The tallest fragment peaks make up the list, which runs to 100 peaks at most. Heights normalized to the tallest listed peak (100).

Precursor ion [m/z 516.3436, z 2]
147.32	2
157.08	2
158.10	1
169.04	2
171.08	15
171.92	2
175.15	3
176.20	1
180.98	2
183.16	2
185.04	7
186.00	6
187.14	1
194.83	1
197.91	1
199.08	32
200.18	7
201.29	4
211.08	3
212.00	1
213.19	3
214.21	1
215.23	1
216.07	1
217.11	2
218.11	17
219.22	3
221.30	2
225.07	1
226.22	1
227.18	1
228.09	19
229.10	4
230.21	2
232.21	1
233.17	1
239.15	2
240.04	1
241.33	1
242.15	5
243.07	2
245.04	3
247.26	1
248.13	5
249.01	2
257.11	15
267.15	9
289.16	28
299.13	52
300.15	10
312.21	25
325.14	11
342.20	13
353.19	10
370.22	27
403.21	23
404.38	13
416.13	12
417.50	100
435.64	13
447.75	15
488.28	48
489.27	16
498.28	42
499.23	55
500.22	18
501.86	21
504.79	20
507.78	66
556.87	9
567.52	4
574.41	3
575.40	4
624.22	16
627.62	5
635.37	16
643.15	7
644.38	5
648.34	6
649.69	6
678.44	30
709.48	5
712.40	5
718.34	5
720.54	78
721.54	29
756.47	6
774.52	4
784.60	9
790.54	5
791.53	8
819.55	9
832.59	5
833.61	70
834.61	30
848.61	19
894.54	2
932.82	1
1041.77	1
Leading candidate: VVLPYLVPK(+4.03)
Confidence: 0.85
Other candidates: nothing close
Mods: a SILAC label on K9 | Formula: C52H82[2H]4N10O11 | Calculated mass: 1030.6729 Da | Matched intensity: 37% | Protein match: Stalled ribosome sensor GCN1 (GCN1, Q92616) | Organism: Homo sapiens | Order not fixed by the main ion series: P4-V7, P8-K9
Labelled peaks: a2+ 171.08; b2+ 199.08; y2+ 248.13; b3+ 312.21; y7++ 417.50; parent-H2O++ 507.78; y6+ 720.54; y6+ iso1 721.54; a7+ 756.47; b7+ 784.60; y7+ 833.61; y7+ iso1 834.61

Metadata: Origin (species): Homo sapiens. Proteins were proteolysed with trypsin. Instrument for these spectra: LTQ Orbitrap Elite. The fragment scans are low resolution (about ±0.5 m/z).